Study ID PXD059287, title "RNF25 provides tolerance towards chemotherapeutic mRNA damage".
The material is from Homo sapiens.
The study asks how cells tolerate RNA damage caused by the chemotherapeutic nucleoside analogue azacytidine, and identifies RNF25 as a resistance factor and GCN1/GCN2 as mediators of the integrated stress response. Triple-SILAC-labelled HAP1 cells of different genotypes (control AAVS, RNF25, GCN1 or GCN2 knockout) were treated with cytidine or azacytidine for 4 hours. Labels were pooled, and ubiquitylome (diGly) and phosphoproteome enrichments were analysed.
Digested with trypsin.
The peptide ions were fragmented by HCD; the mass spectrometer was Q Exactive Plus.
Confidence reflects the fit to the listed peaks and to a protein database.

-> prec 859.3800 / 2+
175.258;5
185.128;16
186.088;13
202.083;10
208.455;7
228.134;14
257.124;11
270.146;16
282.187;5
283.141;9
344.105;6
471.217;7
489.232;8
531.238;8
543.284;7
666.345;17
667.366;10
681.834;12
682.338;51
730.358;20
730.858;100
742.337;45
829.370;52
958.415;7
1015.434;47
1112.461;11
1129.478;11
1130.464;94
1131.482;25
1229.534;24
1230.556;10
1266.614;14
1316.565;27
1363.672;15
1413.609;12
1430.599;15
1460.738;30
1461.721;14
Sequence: SSINSVDGESPNGSSDR[Label:13C(6)15N(4)] (0.99)
Modified residues: a heavy SILAC label on R17 | Calculated mass: 1716.7426 Da | Source protein: TBC1 domain family member 23 (TBC1D23, Q9NUY8) | Species: Homo sapiens | Precursor neutral mass: 1716.745 Da
Labelled peaks: 1130.464 [y11] | 829.370 [y8] | 1015.434 [y10] | 742.337 [y7] | 1316.565 [y13] | 1229.534 [y12] | 185.128 [y1] | 270.146 [b3-H2O] | 1430.599 [y14] | 228.134 [int. IN] | 1112.461 [y11-H2O] | 202.083 [int. NS] | 489.232 [b5] | 531.238 [y5] | 958.415 [y9] | 471.217 [b5-H2O]